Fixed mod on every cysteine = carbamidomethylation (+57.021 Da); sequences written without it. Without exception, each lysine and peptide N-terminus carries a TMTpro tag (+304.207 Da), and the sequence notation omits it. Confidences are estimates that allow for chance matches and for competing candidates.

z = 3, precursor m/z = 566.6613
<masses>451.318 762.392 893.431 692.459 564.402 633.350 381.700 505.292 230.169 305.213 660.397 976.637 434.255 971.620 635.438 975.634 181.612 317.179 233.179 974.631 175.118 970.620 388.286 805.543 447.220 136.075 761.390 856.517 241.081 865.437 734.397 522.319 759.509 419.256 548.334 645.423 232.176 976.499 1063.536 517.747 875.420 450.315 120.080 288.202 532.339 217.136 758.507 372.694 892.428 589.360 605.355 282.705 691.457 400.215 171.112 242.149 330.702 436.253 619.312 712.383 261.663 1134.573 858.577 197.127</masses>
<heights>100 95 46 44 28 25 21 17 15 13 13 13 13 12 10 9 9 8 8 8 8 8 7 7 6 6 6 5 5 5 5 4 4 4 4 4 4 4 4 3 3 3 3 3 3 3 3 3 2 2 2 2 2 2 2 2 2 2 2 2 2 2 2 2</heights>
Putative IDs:
* EAQEMIGALK - near certain, 99%
Modifications: only the fixed ones
Formula: C62[13C]14H130N14[15N]4O22S
Theoretical neutral mass: 1696.9679 Da
Bonds covered: 9 of 9
Order not fixed by the main ion series: none
Marked peaks:
- int(IG), 171.112
- int(IGA), 242.149
- y2^2, 282.705
- intact tag, 305.213
- b1, 434.255
- y1, 451.318
- b2, 505.292
- y2, 564.402
- a3, 605.355
- b3, 633.350
- y3, 635.438
- y4, 692.459
- a4, 734.397
- b4, 762.392
- y5, 805.543
- a5, 865.437
- b5-18, 875.420
- b5, 893.431
- b7, 1063.536
- b8, 1134.573

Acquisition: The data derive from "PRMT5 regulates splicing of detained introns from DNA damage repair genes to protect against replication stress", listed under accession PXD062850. Organism: Homo sapiens. Sample details: material: Merkel cell carcinoma cells. The protein sample was treated with trypsin for digestion. Acquired on Orbitrap Eclipse with HCD.